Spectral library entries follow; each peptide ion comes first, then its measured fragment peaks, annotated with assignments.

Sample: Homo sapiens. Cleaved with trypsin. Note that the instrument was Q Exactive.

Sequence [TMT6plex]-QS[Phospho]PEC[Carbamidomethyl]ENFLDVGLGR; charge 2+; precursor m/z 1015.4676
110.071, 10
115.086, 6
120.080, 23 (immonium F)
158.092, 16 (y1-17)
167.081, 8
172.107, 9
175.118, 20 (y1)
175.156, 8
176.159, 20
188.159, 16
206.091, 6
215.112, 7 (y2-17)
227.102, 10 (internal PE)
230.170, 94 (whole tag)
247.196, 11
248.180, 9
330.233, 24 (a1)
358.227, 35 (b1)
376.275, 16
402.245, 12 (y4)
417.266, 11
427.249, 78 (b2-98)
445.260, 12
473.329, 6
501.313, 100 (y5)
536.200, 6
599.314, 9 (y6-17)
643.361, 7
966.478, 8 (prec-98^2)
975.480, 9
1279.613, 10 (y11)
1408.638, 7 (y12)
1431.631, 7 (b10-98)
1441.784, 7
1505.697, 22 (y13)
1687.170, 6
1704.181, 6
1774.815, 7
1828.212, 7
1906.701, 6
Estimated confidence: 99%

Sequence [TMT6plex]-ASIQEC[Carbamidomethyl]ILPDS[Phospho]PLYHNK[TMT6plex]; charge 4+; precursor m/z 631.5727
110.071, 56 (immonium H)
133.043, 27 (immonium C(cam))
167.081, 31
185.092, 21
230.170, 100 (whole tag)
246.126, 16
280.165, 40
282.108, 16
301.207, 18 (b1)
314.191, 20 (y3^2)
342.704, 29
376.274, 72 (y1)
388.238, 68 (b2)
394.229, 15
421.724, 15
432.228, 54
463.306, 33
473.328, 32 (a3)
490.317, 80 (y2)
500.790, 16 (y6^2)
501.250, 27
501.322, 83 (b3)
518.348, 19
519.260, 47
534.344, 23
535.302, 31 (y7-98^2)
575.338, 24
582.867, 26
591.872, 32
627.376, 57 (y3)
629.380, 72 (b4)
701.401, 18
718.425, 15
729.395, 32
758.422, 58 (b5)
787.449, 14
790.438, 45 (y4)
827.443, 32
890.459, 23 (a6)
918.451, 33 (b6)
Estimated confidence: 99%